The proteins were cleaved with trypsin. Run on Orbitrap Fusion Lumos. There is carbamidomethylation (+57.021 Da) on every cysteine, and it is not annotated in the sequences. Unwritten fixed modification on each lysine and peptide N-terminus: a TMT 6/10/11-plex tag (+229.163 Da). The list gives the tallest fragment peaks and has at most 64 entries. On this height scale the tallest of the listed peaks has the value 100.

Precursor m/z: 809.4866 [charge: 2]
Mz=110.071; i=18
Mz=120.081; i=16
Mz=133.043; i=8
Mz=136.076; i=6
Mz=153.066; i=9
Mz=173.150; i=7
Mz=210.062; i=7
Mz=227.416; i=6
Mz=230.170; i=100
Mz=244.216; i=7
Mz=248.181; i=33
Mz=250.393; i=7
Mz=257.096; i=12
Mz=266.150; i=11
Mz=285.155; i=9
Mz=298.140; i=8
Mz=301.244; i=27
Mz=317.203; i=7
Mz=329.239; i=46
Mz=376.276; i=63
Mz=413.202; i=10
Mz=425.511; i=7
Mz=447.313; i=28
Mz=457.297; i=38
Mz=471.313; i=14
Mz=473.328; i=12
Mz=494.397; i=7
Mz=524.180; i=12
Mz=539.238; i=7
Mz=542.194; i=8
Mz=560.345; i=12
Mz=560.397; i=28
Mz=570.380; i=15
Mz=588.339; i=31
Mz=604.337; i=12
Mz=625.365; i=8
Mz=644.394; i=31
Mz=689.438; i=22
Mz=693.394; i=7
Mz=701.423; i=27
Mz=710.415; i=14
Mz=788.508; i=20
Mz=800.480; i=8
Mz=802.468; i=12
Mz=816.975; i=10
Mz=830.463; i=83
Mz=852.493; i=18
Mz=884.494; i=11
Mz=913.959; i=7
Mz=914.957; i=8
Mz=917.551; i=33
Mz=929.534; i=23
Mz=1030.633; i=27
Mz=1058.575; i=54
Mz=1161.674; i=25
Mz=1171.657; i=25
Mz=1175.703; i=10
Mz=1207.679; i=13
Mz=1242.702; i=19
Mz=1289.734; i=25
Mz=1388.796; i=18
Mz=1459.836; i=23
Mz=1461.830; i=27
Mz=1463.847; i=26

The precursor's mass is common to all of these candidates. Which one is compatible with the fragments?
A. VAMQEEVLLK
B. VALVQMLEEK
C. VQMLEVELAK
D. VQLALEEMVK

C; VQMLEVELAK. For the b and y ions, the match counts are 4 for A, 4 for B, 18 for C and 7 for D.

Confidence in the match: 99%
Annotation: 230.17 (intact tag), 301.24 (a1), 329.24 (b1), 376.28 (y1), 447.31 (y2), 457.30 (b2), 560.35 (a3), 560.40 (y3), 588.34 (b3), 689.44 (y4), 701.42 (b4), 788.51 (y5), 800.48 (prec-H2O++), 802.47 (a5), 830.46 (b5), 917.55 (y6), 929.53 (b6), 1030.63 (y7), 1058.58 (b7), 1161.67 (y8), 1171.66 (b8), 1242.70 (b9), 1289.73 (y9)